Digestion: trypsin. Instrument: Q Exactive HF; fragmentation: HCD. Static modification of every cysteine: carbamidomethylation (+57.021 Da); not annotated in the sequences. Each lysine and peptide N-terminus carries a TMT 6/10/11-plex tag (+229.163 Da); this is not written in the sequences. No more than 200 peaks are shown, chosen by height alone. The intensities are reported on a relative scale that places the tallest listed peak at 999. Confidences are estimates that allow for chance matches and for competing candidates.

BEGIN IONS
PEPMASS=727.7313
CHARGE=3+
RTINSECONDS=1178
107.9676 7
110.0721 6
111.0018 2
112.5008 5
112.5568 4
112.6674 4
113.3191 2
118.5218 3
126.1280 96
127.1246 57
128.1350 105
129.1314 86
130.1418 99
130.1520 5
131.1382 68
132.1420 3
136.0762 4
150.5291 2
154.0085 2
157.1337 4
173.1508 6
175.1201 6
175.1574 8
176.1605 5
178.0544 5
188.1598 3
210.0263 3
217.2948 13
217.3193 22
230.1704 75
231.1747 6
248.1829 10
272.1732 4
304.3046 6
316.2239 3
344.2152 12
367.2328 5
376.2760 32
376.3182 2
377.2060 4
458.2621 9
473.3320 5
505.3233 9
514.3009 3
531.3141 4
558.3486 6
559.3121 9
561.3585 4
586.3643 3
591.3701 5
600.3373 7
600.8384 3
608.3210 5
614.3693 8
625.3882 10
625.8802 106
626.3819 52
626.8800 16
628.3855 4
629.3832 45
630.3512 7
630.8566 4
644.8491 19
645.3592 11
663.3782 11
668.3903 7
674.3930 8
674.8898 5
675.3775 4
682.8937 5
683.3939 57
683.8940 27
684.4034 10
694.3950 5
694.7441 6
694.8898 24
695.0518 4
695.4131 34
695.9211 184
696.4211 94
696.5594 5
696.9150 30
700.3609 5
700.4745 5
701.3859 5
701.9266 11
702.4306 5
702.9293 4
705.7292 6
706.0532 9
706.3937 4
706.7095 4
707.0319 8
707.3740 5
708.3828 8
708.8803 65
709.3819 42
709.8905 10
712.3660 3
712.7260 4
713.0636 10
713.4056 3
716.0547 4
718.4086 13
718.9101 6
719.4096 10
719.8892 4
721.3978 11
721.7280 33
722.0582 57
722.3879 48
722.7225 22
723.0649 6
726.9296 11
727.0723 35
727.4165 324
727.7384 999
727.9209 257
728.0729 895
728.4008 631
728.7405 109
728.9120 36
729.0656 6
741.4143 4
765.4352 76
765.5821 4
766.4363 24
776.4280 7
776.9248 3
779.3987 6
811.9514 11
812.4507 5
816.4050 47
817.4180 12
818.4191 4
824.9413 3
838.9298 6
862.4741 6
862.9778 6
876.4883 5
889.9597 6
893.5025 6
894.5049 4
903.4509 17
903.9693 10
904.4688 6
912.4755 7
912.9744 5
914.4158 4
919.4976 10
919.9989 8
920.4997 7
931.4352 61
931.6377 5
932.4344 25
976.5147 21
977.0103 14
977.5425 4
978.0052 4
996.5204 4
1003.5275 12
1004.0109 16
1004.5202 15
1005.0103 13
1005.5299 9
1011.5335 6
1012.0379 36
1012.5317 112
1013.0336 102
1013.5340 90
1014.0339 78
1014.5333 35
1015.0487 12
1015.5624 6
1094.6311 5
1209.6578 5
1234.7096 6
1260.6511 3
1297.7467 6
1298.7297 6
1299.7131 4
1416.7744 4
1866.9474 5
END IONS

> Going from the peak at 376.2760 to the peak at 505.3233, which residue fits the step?
The peaks are 129.0473 apart, matching glutamate (E) with residue mass 129.0426.

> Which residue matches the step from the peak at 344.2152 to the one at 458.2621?
The separation is 114.0469, consistent with asparagine (N) at residue mass 114.0429.

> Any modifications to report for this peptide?
Nope.

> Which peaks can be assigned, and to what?
reporter = 126.1280, reporter = 127.1246, reporter = 128.1350, reporter = 129.1314, reporter = 130.1418, reporter = 131.1382, reporter+i = 132.1420, Imm-Y = 136.0762, cleaved tag = 230.1704, cleaved tag+i = 231.1747, a1 = 316.2239, b1 = 344.2152, y1 = 376.2760, b2 = 458.2621, y2 = 505.3233, a3 = 531.3141, b3 = 559.3121, y6^2 = 625.8802, y6^2+i = 626.3819, y6^2+2i = 626.8800, b4 = 630.3512, b8^2 = 644.8491, y3 = 668.3903, y7-18^2 = 674.3930, y7-18^2+i = 674.8898, y7^2 = 683.3939, y7^2+i = 683.8940, b9-17^2 = 700.3609, b5 = 701.3859, b9^2 = 708.8803, b9^2+i = 709.3819, prec-18^3 = 721.7280, prec-17^3 = 722.0582, prec-17^3+i = 722.3879, prec-17^3+2i = 722.7225, prec^3 = 727.7384, prec^3+i = 728.0729, prec^3+2i = 728.4008, prec^3+3i = 728.7405, y4 = 765.4352, y4+i = 766.4363, y9^2 = 776.4280, y9^2+i = 776.9248, y10^2 = 811.9514, y10^2+i = 812.4507, b6 = 816.4050, b11^2 = 838.9298, y11^2 = 862.4741, y11^2+i = 862.9778, y5-17 = 876.4883, y5 = 893.5025, y5+i = 894.5049, b12^2 = 903.4509, b7-17 = 914.4158, y12^2 = 919.4976, y12^2+i = 919.9989, y12^2+2i = 920.4997, b7 = 931.4352, b7+i = 932.4344, b9 = 1416.7744

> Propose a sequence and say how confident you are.
NNTAADDKQPYEK, confident, 99%

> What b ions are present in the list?
b1, b2, b3, b4, b5, b6, b7, b8, b9, b11 and b12.

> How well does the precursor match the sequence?
The calculated m/z equals 727.7300; accordingly, the error equals +1.8 ppm.

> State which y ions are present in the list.
y1, y2, y3, y4, y5, y6, y7, y9, y10, y11 and y12.